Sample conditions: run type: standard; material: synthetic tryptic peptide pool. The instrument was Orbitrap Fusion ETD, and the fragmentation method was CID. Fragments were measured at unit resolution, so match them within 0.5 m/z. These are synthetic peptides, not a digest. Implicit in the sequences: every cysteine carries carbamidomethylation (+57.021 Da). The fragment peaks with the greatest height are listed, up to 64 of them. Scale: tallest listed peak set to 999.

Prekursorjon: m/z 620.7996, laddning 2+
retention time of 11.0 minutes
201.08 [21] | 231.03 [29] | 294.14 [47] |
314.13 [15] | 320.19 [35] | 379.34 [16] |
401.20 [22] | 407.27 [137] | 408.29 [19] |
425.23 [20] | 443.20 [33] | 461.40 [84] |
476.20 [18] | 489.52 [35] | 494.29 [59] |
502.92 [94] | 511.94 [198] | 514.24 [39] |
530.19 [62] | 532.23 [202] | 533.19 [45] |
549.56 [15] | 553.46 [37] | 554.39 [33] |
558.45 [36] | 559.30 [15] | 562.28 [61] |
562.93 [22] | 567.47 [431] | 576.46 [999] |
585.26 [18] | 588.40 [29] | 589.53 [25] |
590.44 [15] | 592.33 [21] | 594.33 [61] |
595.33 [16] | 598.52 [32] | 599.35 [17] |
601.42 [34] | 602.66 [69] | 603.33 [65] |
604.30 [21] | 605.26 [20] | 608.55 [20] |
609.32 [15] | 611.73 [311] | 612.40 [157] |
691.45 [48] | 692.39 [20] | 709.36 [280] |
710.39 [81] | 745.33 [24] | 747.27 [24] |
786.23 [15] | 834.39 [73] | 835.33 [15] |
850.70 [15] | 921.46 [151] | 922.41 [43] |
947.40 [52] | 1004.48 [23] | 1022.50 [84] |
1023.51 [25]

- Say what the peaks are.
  {"576.46": "b10 2+", "567.47": "b10-H2O 2+", "611.73": "precursor-H2O 2+", "709.36": "b6", "532.23": "y5", "511.94": "b9 2+", "921.46": "b8", "407.27": "b3", "502.92": "b9-H2O 2+", "461.40": "b8 2+", "1022.50": "b9", "710.39": "b6 isotope", "834.39": "y8", "594.33": "a5", "494.29": "b4", "947.40": "y9", "691.45": "b6-H2O", "294.14": "b2", "533.19": "y5 isotope", "922.41": "b8 isotope", "514.24": "y5-H2O", "320.19": "y3", "1023.51": "b9 isotope", "747.27": "y7", "1004.48": "b9-H2O", "201.08": "y2-H2O", "408.29": "b3 isotope", "835.33": "y8 isotope"}

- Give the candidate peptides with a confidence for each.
  1. RHLSQSPDTEA - almost certain, 99%

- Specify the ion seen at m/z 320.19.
  The identity of the m/z 320.19 peak is y3: the last 3 residues (TEA), charge 1+.

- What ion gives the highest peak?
  The m/z 576.46 peak is b10 2+, meaning the first 10 residues (RHLSQSPDTE), charge 2+.

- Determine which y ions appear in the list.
  y3, y5, y7, y8 and y9.